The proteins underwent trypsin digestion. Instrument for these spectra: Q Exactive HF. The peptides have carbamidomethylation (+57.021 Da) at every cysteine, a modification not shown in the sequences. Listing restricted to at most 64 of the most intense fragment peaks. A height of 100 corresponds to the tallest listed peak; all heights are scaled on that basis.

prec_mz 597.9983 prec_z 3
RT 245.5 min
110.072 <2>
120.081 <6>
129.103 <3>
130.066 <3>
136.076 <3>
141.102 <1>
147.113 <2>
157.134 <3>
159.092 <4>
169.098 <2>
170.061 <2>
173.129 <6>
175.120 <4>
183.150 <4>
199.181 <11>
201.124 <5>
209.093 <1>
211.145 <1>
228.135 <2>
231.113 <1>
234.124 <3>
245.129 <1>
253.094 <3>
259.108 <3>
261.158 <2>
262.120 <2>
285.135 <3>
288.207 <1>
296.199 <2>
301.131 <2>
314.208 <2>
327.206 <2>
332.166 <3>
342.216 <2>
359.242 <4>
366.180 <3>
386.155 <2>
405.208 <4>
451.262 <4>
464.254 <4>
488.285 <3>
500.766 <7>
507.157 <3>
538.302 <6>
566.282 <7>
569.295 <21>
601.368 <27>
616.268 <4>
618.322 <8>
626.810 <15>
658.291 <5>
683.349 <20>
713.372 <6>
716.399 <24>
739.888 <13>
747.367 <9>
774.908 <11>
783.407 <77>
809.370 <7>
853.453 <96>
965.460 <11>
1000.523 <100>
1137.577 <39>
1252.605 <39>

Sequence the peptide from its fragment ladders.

The precursor ion at m/z 597.9983 carries charge 3+, so its neutral mass is 1790.973 Da.

y series read C-terminus first; origin at water plus a proton (19.018):
y1 175.120: +156.102 = R
y2 288.207: +113.087 = L/I
y3 359.242: +71.035 = A
y4 488.285: +129.043 = E
y5 601.368: +113.083 = L/I
y6 716.399: +115.031 = D
y7 853.453: +137.054 = H
y8 1000.523: +147.070 = F
y9 1137.577: +137.054 = H
y10 1252.605: +115.028 = D
MH+ - last y ion: 539.38 = a gap of unknown composition

Putting the steps together: (539.38 Da)DHFHDLEALR. This is not a full sequence. L stands for leucine or isoleucine, which have the same mass.

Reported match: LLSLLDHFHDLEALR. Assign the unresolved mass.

539.38: LLSLL, 539.368 by calculation
Calculated mass 1790.968 Da; observed 1790.973 Da.

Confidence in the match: confident, 99%
Fragment annotation: 1000.523 = y8; 853.453 = y7; 783.407 = y13++; 1137.577 = y9; 1252.605 = y10; 601.368 = y5; 716.399 = y6; 569.295 = y9++; 683.349 = y11++; 626.810 = y10++; 739.888 = y12++; 774.908 = y13-NH3++; 199.181 = a2; 500.766 = y8++; 173.129 = internal-LS-CO; 120.081 = immonium F; 201.124 = internal-LS; 175.120 = y1; 359.242 = y3; 488.285 = y4; 366.180 = internal-LDH; 285.135 = internal-HF; 253.094 = internal-DH; 296.199 = b3-H2O; 342.216 = y3-NH3; 110.072 = immonium H; 314.208 = b3; 288.207 = y2